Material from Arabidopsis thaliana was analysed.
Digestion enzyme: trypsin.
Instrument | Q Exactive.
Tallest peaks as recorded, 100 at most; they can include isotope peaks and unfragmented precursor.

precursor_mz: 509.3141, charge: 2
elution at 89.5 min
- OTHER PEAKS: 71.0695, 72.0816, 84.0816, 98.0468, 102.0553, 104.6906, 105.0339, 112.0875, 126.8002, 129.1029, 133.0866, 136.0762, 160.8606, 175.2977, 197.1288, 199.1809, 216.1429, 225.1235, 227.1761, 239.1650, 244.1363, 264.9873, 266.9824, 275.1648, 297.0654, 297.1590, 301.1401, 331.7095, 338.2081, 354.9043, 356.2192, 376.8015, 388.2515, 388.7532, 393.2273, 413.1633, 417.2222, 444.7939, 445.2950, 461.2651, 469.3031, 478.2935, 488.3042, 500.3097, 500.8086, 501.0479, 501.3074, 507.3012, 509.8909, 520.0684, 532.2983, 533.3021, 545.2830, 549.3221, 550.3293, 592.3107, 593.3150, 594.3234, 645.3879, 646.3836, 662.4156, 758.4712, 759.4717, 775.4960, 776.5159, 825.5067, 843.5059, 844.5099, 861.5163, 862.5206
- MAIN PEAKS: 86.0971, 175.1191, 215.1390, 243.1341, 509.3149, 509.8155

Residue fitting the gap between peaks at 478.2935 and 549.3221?
The peaks are 71.0286 apart, matching alanine (A) with residue mass 71.0371.

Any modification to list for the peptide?
None to report.

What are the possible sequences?
ELLIAFRR
How sure: 0.99
Alternatives: n/a

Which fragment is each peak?
y1 at 175.12 | y3 at 478.29 | y4 at 549.32 | y4++ at 275.16 | y5 at 662.42 | y5++ at 331.71 | y6 at 775.50 | y6++ at 388.25 | y7++ at 444.79 | b2 at 243.13 | b3 at 356.22 | b4 at 469.30 | b7 at 843.51 | y3-NH3 at 461.27 | y4-NH3 at 532.30 | y5-NH3 at 645.39 | y6-NH3 at 758.47 | b2-H2O at 225.12 | b3-H2O at 338.21 | b7-H2O at 825.51 | a1 at 102.06 | a2 at 215.14 | prec-H2O++ at 500.31 | prec++ at 509.31 | internal LL-CO at 199.18 | internal LL at 227.18 | imm L/I at 86.10 | imm R-NH3 at 112.09 | a2 isotope at 216.14 | b2 isotope at 244.14 | y6++ isotope at 388.75 | y7++ isotope at 445.30 | prec-H2O++ isotope at 500.81 | prec-H2O++ 2nd isotope at 501.31 | prec++ isotope at 509.82 | y4-NH3 isotope at 533.30 | y4 isotope at 550.33 | y6-NH3 isotope at 759.47 | b7 isotope at 844.51